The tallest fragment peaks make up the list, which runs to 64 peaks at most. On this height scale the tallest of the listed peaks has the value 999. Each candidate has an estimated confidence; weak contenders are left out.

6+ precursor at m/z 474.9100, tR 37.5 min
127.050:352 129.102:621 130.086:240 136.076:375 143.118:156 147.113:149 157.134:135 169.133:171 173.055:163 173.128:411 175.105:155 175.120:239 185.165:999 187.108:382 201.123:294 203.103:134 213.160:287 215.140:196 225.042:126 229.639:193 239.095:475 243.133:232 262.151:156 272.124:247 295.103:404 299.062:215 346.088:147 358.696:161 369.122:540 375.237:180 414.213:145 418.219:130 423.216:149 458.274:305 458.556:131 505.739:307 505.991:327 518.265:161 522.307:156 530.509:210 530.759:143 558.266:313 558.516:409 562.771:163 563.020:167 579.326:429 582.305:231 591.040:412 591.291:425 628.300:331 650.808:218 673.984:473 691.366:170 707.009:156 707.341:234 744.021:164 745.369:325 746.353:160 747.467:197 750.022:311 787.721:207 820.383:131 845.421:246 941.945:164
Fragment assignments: 175.120: y_1; 185.165: a_2; 213.160: b_2; 262.151: y_2; 272.124: internal GDV; 358.696: y_6++; 375.237: y_3; 414.213: y_7-H2O++; 423.216: y_7++; 458.556: y_11+++; 522.307: y_4; 579.326: y_5; 628.300: y_15+++; 673.984: y_16+++; 707.009: y_17+++; 707.341: y_17+++ isotope; 750.022: y_18+++; 787.721: y_19+++; 820.383: y_13++; 845.421: y_7; 941.945: y_15++
Assignment: VLGDVIEVHGK[Carboxymethyl]HEERQDEHGFISR (70%)
Measured neutral mass: 2843.416 Da

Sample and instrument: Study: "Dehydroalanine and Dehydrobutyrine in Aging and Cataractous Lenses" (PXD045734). Organism of origin: Homo sapiens. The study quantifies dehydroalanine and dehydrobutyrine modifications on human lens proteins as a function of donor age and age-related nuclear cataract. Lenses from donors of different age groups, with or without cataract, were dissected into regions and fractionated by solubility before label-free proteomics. Digest: trypsin. MS instrument: Q Exactive | fragmentation: HCD.